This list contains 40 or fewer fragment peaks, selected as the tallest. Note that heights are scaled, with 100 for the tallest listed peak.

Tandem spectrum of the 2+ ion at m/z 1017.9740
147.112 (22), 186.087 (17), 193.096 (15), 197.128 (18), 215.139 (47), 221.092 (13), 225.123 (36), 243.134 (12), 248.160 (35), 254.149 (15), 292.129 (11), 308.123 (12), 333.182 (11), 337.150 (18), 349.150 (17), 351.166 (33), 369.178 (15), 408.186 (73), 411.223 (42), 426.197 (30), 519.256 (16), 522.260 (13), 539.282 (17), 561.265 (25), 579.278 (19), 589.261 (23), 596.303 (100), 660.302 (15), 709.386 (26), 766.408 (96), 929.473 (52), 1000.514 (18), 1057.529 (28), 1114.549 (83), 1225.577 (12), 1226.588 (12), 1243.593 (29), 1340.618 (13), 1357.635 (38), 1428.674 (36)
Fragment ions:
- y1, 147.112
- y2, 248.160
- y3, 411.223
- y4, 539.282
- y5, 596.303
- y6, 709.386
- y7, 766.408
- y8, 929.473
- y9, 1000.514
- y10, 1057.529
- y11, 1114.549
- y12, 1243.593
- y13, 1357.635
- y14, 1428.674
- b2, 243.134
- y4-NH3, 522.260
- y5-NH3, 579.278
- y12-H2O, 1225.577
- y13-NH3, 1340.618
- b2-H2O, 225.123
- b4-H2O, 369.178
- b5-H2O, 426.197
- b6-H2O, 589.261
- b7-H2O, 660.302
- a2, 215.139
- internal AN, 186.087
- internal GY-CO, 193.096
- internal GY, 221.092
- internal QY, 292.129
- internal SGY, 308.123
- internal YAN, 349.150
- y12-H2O isotope, 1226.588
Hits:
  ELGSGYANEGGAYGLGQYTK	0.99
Modified residues: none
Monoisotopic mass: 2033.9330 Da
Precursor error: +0.2 ppm
Bonds covered: 15 of 19
Neutral mass: 2033.933 Da
Order not shown by the fragments: E1-L2, G3-Y6

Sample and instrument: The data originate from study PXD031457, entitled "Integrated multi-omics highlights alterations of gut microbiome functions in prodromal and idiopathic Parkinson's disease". The proteins were cleaved with trypsin. The mass spectrometer was Q Exactive HF.